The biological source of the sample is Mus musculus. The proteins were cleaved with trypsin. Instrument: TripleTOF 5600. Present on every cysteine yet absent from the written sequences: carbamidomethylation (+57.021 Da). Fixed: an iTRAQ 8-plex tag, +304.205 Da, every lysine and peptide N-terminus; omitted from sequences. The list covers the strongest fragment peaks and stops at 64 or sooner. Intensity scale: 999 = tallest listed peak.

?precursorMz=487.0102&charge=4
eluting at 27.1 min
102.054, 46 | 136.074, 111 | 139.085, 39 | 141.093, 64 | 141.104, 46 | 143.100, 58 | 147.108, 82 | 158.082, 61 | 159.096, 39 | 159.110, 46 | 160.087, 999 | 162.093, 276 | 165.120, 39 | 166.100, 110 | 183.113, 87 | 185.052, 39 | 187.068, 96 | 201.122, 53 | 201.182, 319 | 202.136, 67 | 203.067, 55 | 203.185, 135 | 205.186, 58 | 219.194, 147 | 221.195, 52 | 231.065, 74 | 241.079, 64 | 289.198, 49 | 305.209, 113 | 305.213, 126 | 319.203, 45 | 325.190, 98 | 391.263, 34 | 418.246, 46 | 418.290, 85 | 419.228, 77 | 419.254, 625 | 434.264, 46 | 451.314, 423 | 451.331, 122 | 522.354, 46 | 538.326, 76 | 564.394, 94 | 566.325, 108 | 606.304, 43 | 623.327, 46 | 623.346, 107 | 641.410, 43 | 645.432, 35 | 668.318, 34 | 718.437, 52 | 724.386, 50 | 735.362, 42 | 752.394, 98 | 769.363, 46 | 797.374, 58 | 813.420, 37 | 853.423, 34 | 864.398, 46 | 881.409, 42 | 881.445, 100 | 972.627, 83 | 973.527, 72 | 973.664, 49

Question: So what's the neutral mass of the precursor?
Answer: 1944.012 Da = 4 × (m/z − 1.00728).

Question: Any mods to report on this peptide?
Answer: Negative.

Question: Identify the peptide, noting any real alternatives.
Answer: NFGEEVDDGNLK (99%)

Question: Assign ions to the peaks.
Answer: y1 at 451.314, y2 at 564.394, b1 at 419.254, b2 at 566.325, b3 at 623.346, b4 at 752.394, b5 at 881.445, y4-17 at 718.437, b4-17 at 735.362, b5-17 at 864.398, a1 at 391.263, a2 at 538.326, imm(E) at 102.054, intact tag at 305.213